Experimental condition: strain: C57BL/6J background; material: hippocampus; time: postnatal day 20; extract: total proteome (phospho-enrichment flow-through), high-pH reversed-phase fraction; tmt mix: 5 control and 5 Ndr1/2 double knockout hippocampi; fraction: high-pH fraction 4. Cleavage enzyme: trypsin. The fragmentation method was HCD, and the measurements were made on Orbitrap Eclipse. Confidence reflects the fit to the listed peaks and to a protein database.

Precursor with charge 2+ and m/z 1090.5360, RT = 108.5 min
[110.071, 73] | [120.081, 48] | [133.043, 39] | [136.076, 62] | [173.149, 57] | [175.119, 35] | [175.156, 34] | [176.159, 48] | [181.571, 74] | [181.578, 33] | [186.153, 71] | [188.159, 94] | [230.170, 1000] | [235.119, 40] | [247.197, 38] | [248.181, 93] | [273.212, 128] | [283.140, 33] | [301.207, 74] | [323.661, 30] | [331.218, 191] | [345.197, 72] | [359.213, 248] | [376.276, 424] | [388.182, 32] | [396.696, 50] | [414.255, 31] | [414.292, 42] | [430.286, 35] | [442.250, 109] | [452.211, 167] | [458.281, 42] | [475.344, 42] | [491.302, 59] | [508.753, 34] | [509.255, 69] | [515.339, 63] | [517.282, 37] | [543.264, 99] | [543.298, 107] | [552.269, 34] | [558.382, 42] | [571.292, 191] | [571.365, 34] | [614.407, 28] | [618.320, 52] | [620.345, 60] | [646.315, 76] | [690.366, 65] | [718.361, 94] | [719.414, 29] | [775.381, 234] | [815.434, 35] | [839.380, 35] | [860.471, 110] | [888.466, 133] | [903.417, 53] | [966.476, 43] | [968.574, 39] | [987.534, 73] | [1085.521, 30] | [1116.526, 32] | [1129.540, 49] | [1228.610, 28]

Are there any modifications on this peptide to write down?
Yes. Modification list: a TMT 6/10/11-plex tag on the N-terminus, oxidation on M2, carbamidomethylation on C10 and a TMT 6/10/11-plex tag on K14.

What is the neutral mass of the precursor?
Taking the proton mass 1.00728 off the m/z and then multiplying by 2 gives 2179.057 Da.

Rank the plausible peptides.
(+229.16)-EM(+15.99)EFGIVYSC(+57.02)VEDK(+229.16) (99%)

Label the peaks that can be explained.
cleaved tag: 230.17
y1: 376.28
b1: 359.21
b5-64: 775.38
a1: 331.22
b3-64: 571.29
b6-64: 888.47
b2-64: 442.25
b4-64: 718.36
b7-64: 987.53
immonium Y: 136.08
y3: 620.35
y2: 491.30
y7: 1129.54
immonium F: 120.08
y6: 966.48
immonium C(cam): 133.04
b5: 839.38
y4: 719.41
y8: 1228.61

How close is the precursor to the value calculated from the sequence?
The computed m/z is 1090.5364; the error is therefore -0.4 ppm.

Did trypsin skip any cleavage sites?
There are none.

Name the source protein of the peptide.
Inositol monophosphatase 1 (Impa1, O55023), residues 116 to 129.